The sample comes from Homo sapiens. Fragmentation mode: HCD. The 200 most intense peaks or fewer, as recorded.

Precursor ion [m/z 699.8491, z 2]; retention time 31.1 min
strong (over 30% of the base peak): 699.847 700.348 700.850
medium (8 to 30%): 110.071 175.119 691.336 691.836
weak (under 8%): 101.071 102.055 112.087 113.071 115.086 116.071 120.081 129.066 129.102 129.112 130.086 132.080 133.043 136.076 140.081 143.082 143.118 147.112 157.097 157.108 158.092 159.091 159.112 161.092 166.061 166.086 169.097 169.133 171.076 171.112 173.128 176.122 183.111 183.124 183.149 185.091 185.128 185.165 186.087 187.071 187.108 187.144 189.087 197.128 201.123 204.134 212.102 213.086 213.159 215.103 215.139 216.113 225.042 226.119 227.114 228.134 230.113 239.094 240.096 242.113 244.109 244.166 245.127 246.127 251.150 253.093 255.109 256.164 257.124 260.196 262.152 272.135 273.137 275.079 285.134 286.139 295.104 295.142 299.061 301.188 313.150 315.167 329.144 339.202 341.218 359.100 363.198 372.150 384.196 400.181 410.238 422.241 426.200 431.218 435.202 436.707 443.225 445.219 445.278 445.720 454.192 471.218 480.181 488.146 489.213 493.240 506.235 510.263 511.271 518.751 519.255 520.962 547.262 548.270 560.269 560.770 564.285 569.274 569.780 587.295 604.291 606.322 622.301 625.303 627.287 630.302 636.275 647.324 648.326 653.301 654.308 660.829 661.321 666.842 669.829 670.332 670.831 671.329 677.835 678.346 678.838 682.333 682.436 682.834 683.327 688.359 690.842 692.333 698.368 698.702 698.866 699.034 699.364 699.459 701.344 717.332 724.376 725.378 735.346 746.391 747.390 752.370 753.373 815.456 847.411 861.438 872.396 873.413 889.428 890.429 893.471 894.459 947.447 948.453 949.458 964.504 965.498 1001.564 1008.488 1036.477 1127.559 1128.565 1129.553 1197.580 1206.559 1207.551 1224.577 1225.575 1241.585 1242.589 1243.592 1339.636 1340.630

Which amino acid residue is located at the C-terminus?
Arginine (R).

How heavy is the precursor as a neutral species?
1397.684 Da, the result of (m/z minus 1.00728) times 2.

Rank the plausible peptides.
RDYAFVHFTSR
Probability: 99%

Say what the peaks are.
110.071 = imm. H | 112.087 = imm. R-NH3 | 120.081 = imm. F | 129.112 = a1 | 136.076 = imm. Y | 157.108 = y1-H2O | 158.092 = y1-NH3 | 161.092 = internal-TS-CO | 171.076 = internal-TS-H2O | 175.119 = y1 | 176.122 = y1 isotope | 189.087 = internal-TS | 245.127 = y2-NH3 | 255.109 = b2-NH3 | 262.152 = y2 | 272.135 = b2 | 273.137 = b2 isotope | 285.134 = internal-HF | 363.198 = y3 | 435.202 = b3 | 436.707 = b7-NH3 2+ | 445.219 = b7 2+ | 445.720 = b7 2+ isotope | 489.213 = b4-NH3 | 493.240 = y4-NH3 | 506.235 = b4 | 510.263 = y4 | 518.751 = b8 2+ | 519.255 = b8 2+ isotope | 560.269 = b9-H2O 2+ | 560.770 = b9-H2O 2+ isotope | 564.285 = y9 2+ | 569.274 = b9 2+ | 569.780 = b9 2+ isotope | 625.303 = a5 | 630.302 = y5-NH3 | 636.275 = b5-NH3 | 647.324 = y5 | 648.326 = y5 isotope | 653.301 = b5 | 654.308 = b5 isotope | 690.842 = p-H2O 2+ | 691.336 = p-NH3 2+ | 691.836 = p-NH3 2+ isotope | 692.333 = p-NH3 2+ 2nd isotope | 699.847 = p 2+ | 700.348 = p 2+ isotope | 700.850 = p 2+ 2nd isotope | 724.376 = a6 | 725.378 = a6 isotope | 735.346 = b6-NH3 | 746.391 = y6 | 747.390 = y6 isotope | 752.370 = b6 | 753.373 = b6 isotope | 861.438 = a7 | 872.396 = b7-NH3 | 889.428 = b7 | 890.429 = b7 isotope | 893.471 = y7 | 964.504 = y8 | 1127.559 = y9 | 1128.565 = y9 isotope | 1206.559 = b10-H2O | 1207.551 = b10-NH3 | 1224.577 = b10 | 1225.575 = y10-NH3 | 1242.589 = y10 | 1243.592 = y10 isotope

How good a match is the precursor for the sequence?
Error in ppm: -0.3 (calculated m/z 699.8493).